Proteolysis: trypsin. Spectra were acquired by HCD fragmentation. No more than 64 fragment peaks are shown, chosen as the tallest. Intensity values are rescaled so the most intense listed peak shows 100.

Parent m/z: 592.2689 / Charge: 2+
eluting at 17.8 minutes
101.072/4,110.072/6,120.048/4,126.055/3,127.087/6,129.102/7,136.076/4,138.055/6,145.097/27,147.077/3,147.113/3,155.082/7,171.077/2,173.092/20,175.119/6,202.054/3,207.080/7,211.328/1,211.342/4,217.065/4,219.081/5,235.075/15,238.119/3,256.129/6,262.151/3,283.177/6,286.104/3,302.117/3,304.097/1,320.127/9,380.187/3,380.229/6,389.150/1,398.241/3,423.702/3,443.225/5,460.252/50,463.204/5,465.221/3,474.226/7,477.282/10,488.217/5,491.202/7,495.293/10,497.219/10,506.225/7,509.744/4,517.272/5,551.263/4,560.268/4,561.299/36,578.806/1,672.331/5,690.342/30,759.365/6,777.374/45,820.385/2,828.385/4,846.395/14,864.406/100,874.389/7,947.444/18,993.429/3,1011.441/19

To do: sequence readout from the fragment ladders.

Taking the precursor at m/z 592.2689 with its charge of 2+, we get a neutral mass of 1182.523 Da.

y series (read from the C-terminus; start 19.018, water plus a proton):
y1 175.119: +156.101 = R
y2 262.151: +87.032 = S
y4 460.252: +198.101 = possibly P + T (order not shown)
y5 561.299: +101.047 = T
y6 690.342: +129.043 = E
y7 777.374: +87.032 = S
y8 864.406: +87.032 = S
y9 1011.441: +147.035 = M(+15.99)
From the last y ion to the intact peptide (MH+): 172.09 = possibly A + T (order not shown)

From the N-terminus, the b series, with one proton (1.007) as its origin:
b2 173.092: +172.085 = possibly A + T (order not shown)
b3 320.127: +147.035 = M(+15.99)

Putting the steps together: (172.085 Da)M[Oxidation]SSET(198.101 Da)SR. This is not a full sequence.

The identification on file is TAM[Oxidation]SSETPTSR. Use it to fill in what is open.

- TA: calculated 172.085, observed 172.085
- PT: calculated 198.100, observed 198.101
Whole peptide: calculated 1182.519 Da, measured 1182.523.

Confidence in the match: 0.99
Matched peaks:
| m/z | ion |
|---|---|
| 145.097 | a2+ |
| 155.082 | b2-H2O+ |
| 173.092 | b2+ |
| 175.119 | y1+ |
| 207.080 | internal-M[Oxidation]S-CO |
| 217.065 | internal-M[Oxidation]S-H2O |
| 219.081 | internal-AM[Oxidation] |
| 235.075 | internal-M[Oxidation]S |
| 256.129 | b3-CH4SO+ |
| 262.151 | y2+ |
| 302.117 | b3-H2O+ |
| 320.127 | b3+ |
| 380.187 | y7-H2O++ |
| 389.150 | b4-H2O+ |
| 423.702 | y8-H2O++ |
| 443.225 | y4-NH3+ |
| 460.252 | y4+ |
| 474.226 | y9-CH4SO++ |
| 497.219 | y9-H2O++ |
| 506.225 | y9++ |
| 560.268 | precursor-CH4SO++ |
| 561.299 | y5+ |
| 672.331 | y6-H2O+ |
| 690.342 | y6+ |
| 759.365 | y7-H2O+ |
| 777.374 | y7+ |
| 846.395 | y8-H2O+ |
| 864.406 | y8+ |
| 947.444 | y9-CH4SO+ |
| 993.429 | y9-H2O+ |
| 1011.441 | y9+ |